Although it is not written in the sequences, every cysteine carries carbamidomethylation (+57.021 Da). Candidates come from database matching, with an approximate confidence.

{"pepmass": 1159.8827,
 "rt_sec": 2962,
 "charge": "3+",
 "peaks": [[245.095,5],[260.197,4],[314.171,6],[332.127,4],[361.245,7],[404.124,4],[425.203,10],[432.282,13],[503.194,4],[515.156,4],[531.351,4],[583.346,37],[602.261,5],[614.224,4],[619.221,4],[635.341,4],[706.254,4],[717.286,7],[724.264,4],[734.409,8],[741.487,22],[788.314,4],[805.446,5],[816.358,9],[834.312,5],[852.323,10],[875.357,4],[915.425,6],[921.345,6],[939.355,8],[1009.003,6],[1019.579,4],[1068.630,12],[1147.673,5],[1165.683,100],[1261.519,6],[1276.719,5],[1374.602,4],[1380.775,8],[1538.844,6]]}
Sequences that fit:
1. AIEAGCDVVDCAISPM(+15.99)SM(+15.99)GTSQPPTEPLVATLK (secure, 99%)
Formula: C145H241N37O53S4
Monoisotopic mass: 3476.6183 Da
Precursor error: +2.3 ppm
Bonds covered: 17 of 32
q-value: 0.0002
Protein: Conserved carboxylase region (Cthe_0701, A3DDA7)
Organism: Acetivibrio thermocellus
Residues whose order the peaks leave open: A1-E3, A4-C6, D10-A12, P15-M18, G19-T20, S21-Q22, P24-E26, P27-L28, L32-K33
Ions assigned: 1165.683 [y11]; 583.346 [y11^2+]; 741.487 [y7]; 432.282 [y4]; 1068.630 [y10]; 425.203 [int(PPTE)]; 816.358 [b8]; 1380.775 [y13]; 361.245 [y3]; 717.286 [b7]; 1261.519 [b12]; 915.425 [b9]; 1009.003 [y19^2+]; 314.171 [b3]; 1538.844 [y15]; 1276.719 [y12-NH3]; 245.095 [int(PM(+15.99))]; 602.261 [b6]; 1147.673 [y11-H2O]; 1374.602 [b13]; 531.351 [y5]; 332.127 [int(SPM(+15.99))]; 404.124 [int(AGCD)]; 635.341 [int(PPTEPL)]; 260.197 [y2]

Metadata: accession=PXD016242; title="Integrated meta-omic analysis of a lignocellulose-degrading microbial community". Sample conditions: organism: SEM1b microbial consortium (Ruminiclostridium thermocellum, Coprothermobacter proteolyticus, Methanothermobacter thermautotrophicus and others); material: cells from culture; medium: spruce cellulose medium; time: 23 h. Proteolysis was carried out with trypsin. Instrument: Q Exactive (fragmentation by HCD).